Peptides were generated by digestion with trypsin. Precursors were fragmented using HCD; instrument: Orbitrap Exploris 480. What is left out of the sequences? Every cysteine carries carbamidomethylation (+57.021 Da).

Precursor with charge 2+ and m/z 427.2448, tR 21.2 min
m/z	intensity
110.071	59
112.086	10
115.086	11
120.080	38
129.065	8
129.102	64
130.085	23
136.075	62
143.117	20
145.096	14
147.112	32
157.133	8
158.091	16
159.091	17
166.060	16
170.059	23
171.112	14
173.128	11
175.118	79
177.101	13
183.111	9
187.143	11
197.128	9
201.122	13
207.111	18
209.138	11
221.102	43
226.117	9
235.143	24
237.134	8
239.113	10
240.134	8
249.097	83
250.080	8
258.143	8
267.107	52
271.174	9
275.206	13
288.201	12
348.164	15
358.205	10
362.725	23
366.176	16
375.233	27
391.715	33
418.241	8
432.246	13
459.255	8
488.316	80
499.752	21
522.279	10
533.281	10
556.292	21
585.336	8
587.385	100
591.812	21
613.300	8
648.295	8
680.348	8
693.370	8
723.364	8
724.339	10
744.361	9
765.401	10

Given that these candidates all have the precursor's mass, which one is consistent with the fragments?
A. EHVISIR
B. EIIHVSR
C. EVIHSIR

Candidate A.

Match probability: 0.99
Fragment matches: 110.071 immonium H; 112.086 immonium R-17; 158.091 y1-17; 173.128 IS-28 internal; 175.118 y1; 183.111 IS-18 internal; 201.122 IS internal; 209.138 HV-28 internal; 237.134 HV internal; 239.113 a2; 240.134 b4^2+; 249.097 b2-18; 267.107 b2; 271.174 y2-17; 288.201 y2; 348.164 b3-18; 358.205 y3-17; 362.725 y6^2+; 366.176 b3; 375.233 y3; 418.241 p-18^2+; 488.316 y4; 587.385 y5